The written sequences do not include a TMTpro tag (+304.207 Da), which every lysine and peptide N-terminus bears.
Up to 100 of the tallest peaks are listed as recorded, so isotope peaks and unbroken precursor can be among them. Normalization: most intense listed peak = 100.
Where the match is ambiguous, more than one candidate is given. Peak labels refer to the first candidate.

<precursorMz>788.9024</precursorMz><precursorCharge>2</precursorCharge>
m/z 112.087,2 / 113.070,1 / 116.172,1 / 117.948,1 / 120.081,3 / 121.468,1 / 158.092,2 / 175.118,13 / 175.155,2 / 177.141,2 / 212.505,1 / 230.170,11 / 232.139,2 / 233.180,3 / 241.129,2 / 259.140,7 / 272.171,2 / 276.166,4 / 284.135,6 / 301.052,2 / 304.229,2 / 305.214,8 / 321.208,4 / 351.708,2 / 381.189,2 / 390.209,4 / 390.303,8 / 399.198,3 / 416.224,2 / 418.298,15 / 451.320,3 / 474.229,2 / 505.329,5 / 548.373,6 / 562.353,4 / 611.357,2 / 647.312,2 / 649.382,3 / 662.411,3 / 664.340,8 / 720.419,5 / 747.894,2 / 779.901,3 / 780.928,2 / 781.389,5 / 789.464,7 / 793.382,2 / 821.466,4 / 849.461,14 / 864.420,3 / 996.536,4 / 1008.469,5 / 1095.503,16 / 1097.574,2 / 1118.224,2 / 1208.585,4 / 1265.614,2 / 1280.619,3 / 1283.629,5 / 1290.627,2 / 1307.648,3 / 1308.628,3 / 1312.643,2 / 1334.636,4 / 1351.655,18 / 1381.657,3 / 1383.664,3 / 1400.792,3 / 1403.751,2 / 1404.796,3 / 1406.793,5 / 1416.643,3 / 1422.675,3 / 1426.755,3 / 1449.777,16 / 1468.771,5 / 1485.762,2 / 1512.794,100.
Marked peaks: 112.087 R-NH3 immonium, 120.081 F immonium, 158.092 y1-NH3, 175.118 y1, 259.140 y2-NH3, 276.166 y2, 305.214 intact tag, 390.303 a1, 416.224 y4-CH4SO, 418.298 b1, 505.329 b2, 562.353 b3, 649.382 b4, 664.340 y6-CH4SO, 720.419 b5, 779.901 parent-H2O++, 793.382 y7-CH4SO, 821.466 a6, 849.461 b6, 864.420 y8-CH4SO, 996.536 b7, 1008.469 y10-CH4SO, 1095.503 y11-CH4SO, 1097.574 b8, 1283.629 b10-H2O
Possible sequences:
1) LSGSAEFTGM(ox)TR [almost certain]
PTMs: oxidation on M10 | Monoisotopic mass: 1575.7887 Da | Bonds covered: 10 of 11 | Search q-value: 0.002 | From protein: Probable leucine--tRNA ligase, mitochondrial (Lars2, Q8VDC0) | Position in protein: 407-418 | Protein's organism: Mus musculus | Precursor neutral mass: 1575.790 Da

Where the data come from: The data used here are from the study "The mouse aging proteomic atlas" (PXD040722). Origin (species): Mus musculus. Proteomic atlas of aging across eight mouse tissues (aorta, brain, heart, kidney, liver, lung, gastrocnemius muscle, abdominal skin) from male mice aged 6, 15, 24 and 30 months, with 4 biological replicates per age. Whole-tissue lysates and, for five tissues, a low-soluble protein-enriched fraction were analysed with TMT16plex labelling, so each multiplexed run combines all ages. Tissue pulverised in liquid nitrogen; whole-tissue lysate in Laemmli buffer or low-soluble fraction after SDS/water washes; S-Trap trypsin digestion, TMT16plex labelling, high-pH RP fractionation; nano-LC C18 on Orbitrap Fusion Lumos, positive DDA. Digested with trypsin. Mass spectrometer used: Orbitrap Fusion Lumos.